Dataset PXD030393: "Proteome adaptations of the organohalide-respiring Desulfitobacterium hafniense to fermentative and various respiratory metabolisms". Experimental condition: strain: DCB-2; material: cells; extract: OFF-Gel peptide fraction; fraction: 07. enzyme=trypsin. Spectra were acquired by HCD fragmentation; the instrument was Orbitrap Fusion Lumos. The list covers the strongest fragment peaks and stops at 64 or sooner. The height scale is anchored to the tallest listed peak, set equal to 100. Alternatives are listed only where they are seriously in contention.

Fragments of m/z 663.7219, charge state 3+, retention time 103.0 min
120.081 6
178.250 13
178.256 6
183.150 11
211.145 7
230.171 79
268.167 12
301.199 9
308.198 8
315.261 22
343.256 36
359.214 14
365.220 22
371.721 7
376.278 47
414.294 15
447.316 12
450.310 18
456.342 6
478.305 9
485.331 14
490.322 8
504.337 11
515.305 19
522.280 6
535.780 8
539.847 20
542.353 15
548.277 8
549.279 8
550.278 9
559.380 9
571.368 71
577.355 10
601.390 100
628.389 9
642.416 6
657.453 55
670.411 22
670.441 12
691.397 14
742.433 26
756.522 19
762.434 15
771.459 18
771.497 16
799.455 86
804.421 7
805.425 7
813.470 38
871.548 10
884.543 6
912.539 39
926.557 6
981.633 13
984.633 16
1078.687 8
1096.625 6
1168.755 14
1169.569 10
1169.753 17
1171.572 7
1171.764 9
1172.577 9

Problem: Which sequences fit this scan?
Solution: (tmt)-LGDINAITSIANSNK(tmt) (secure, 99%)

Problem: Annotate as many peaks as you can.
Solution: intact tag = 230.171, a1 = 315.261, b1 = 343.256, y1 = 376.278, y2 = 490.322, b3 = 515.305, y3 = 577.355, b4 = 628.389, y4 = 691.397, b5 = 742.433, y5 = 762.434, b6 = 813.470, b7 = 926.557, b9-H2O = 1096.625
Probably co-isolated: (tmt)-ILDVPLAK(tmt), charge 2, m/z 663.95; its peaks: y2 = 447.316, b2 = 456.342, b3 = 571.368, y4 = 657.453, b4 = 670.441, y5 = 756.522, y6 = 871.548, y7 = 984.633